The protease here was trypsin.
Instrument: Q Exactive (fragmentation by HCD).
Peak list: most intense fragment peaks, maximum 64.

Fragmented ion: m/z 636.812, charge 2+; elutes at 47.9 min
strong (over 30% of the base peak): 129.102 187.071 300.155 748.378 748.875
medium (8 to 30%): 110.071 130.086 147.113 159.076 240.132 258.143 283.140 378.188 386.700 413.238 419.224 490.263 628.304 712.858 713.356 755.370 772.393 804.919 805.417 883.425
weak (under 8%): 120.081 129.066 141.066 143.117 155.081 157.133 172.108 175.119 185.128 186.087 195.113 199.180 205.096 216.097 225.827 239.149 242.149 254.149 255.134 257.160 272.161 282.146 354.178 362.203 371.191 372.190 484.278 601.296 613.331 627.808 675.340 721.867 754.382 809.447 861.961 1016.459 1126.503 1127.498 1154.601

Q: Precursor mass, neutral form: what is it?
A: 1271.609 Da; that is (m/z − 1.00728) times 2.

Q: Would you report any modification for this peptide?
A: None.

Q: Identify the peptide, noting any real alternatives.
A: KQDEPGQAGSQK
Confidence in the match: secure

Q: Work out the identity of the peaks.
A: 147.113 = y1, 362.203 = y3, 419.224 = y4, 490.263 = y5, 675.340 = y7, 772.393 = y8, 386.700 = y8++, 1016.459 = y10, 257.160 = b2, 372.190 = b3, 1126.503 = b11, 129.102 = y1-H2O, 130.086 = y1-NH3, 258.143 = y2-NH3, 601.296 = y6-NH3, 754.382 = y8-H2O, 755.370 = y8-NH3, 378.188 = y8-NH3++, 883.425 = y9-H2O, 1127.498 = y11-NH3, 239.149 = b2-H2O, 240.132 = b2-NH3, 354.178 = b3-H2O, 627.808 = parent-H2O++, 628.304 = parent-NH3++, 216.097 = int. AGS, 283.140 = int. PGQ

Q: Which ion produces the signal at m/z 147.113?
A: m/z: 147.113 | Ion: y1 | Description: the last residue (K), charge 1+

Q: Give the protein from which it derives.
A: AT-rich interactive domain-containing protein 2 (ARID2, Q68CP9), residues 1701 to 1712.

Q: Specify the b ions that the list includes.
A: b2, b3 and b11.

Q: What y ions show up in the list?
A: y1, y3, y4, y5, y7, y8 and y10.